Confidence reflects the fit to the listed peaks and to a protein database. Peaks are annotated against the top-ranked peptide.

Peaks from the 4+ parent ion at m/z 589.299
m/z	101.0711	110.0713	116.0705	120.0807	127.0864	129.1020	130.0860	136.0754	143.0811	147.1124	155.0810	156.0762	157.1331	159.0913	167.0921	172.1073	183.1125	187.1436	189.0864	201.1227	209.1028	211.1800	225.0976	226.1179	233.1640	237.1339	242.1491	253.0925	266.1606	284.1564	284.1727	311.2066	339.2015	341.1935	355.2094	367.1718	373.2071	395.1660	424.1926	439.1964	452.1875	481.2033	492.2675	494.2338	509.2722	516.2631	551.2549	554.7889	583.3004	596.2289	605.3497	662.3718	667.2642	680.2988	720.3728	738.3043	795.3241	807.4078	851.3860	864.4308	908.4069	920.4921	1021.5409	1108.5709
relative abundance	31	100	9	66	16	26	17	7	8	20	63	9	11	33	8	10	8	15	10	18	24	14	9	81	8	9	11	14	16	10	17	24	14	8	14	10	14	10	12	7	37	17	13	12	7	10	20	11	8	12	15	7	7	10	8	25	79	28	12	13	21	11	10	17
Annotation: 110.0713: imm H, 129.1020: y1-H2O, 130.0860: y1-NH3, 143.0811: b2, 147.1124: y1, 226.1179: internal PGA, 242.1491: internal GAL, 266.1606: y2-H2O, 284.1727: y2, 339.2015: internal LPGA, 355.2094: y3, 373.2071: internal ALST, 424.1926: a4, 452.1875: b4, 492.2675: y4, 494.2338: b9-H2O++, 551.2549: b5, 554.7889: y10++, 605.3497: y5, 680.2988: b6, 720.3728: y6, 795.3241: b7, 807.4078: y7, 908.4069: b8, 920.4921: y8, 1021.5409: y9, 1108.5709: y10
Rank 1: AADH[Carbamidomethyl]VEDLPGALSTLSDLHAHK
Reliability: 35%
Other candidates: [Carbamidomethyl]-AADHVEDLPGALSTLSDLHAHK [25%]; AAD[Carbamidomethyl]HVEDLPGALSTLSDLHAHK [10%]; something unlisted [30%]
Same sequence; the site is what is uncertain.

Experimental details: The sample was prepared from Rattus norvegicus. Experimental condition: method: nanoLC-MS/MS, data-dependent acquisition, label-free. For digestion, trypsin was used.